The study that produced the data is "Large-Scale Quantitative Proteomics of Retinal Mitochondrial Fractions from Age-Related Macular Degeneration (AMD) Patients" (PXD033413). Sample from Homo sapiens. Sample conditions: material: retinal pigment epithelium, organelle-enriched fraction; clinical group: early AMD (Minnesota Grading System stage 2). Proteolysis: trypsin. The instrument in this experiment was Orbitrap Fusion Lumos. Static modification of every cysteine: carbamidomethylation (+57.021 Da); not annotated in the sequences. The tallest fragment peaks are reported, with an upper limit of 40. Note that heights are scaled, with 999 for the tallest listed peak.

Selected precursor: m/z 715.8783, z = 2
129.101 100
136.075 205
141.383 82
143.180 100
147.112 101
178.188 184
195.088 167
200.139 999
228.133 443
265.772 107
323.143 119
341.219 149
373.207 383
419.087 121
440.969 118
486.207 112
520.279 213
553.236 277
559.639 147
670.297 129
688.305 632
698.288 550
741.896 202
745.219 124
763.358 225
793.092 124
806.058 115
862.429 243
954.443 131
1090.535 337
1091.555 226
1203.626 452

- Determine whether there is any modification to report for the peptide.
  Negative.

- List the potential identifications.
  NILDLVNEFPEK [confident]

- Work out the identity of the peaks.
  147.112 y_1, 373.207 y_3, 520.279 y_4, 763.358 y_6, 862.429 y_7, 1090.535 y_9, 1203.626 y_10, 228.133 b_2, 341.219 b_3, 129.101 y_1-H2O, 200.139 a_2

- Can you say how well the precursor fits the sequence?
  The error is -2.3 ppm, given a calculated m/z of 715.8799.

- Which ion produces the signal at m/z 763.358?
  mz=763.358; ion=y_6; description=the last 6 residues (NEFPEK), charge 1+

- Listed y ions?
  y1, y3, y4, y6, y7, y9 and y10.